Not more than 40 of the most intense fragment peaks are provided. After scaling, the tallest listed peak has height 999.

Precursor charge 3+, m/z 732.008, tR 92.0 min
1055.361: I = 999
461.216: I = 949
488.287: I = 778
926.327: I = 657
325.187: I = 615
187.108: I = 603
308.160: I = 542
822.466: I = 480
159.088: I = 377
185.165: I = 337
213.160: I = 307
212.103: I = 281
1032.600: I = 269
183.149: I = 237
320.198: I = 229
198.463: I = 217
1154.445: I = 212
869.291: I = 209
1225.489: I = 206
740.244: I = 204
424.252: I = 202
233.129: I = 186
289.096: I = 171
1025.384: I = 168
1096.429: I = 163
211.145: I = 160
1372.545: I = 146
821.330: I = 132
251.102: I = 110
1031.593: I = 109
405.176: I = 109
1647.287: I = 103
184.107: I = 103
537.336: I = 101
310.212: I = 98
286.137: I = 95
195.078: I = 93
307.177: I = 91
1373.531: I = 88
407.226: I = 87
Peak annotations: 1055.361 -> y6, 461.216 -> y4, 325.187 -> b3, 308.160 -> b3-NH3, 822.466 -> b8, 185.165 -> int. IV-CO, 213.160 -> int. IV, 212.103 -> b2, 183.149 -> int. PI-CO, 1154.445 -> y7, 869.291 -> y5, 1225.489 -> y8, 424.252 -> b4, 211.145 -> int. PI, 1372.545 -> y9, 405.176 -> int. DAFA, 184.107 -> a2, 537.336 -> b5, 310.212 -> int. PIV, 286.137 -> int. VDA, 195.078 -> b2-NH3, 307.177 -> b3-H2O, 407.226 -> b4-NH3
Proposed peptide: NPIVIVDAFAVWC[Glutathione]GPC[Carbamidomethyl]K (prob. 0.90)
Modifications: glutathionylation on C13 and carbamidomethylation on C16
Chemical formula: C97H148N24O28S3
Source protein: Thioredoxin domain-containing protein (SMACR_04684, A0A8S8ZNI7)
Organism: Sordaria macrospora
Observed mass: 2193.002 Da
Order not shown by the fragments: N1-P2, V6-A8, G14-K17

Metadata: The specimen is from Sordaria macrospora. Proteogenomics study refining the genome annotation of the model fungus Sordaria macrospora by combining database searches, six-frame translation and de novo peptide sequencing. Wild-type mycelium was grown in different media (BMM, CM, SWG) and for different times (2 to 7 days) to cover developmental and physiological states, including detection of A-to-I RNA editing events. Experimental condition: strain: R19027 (wild type); genotype: wild type; genome: PRJNA391581; material: mycelium; time: 7 days; medium: BMM liquid medium; method: trypsin digestion, pH 8. The enzyme used for digestion was trypsin.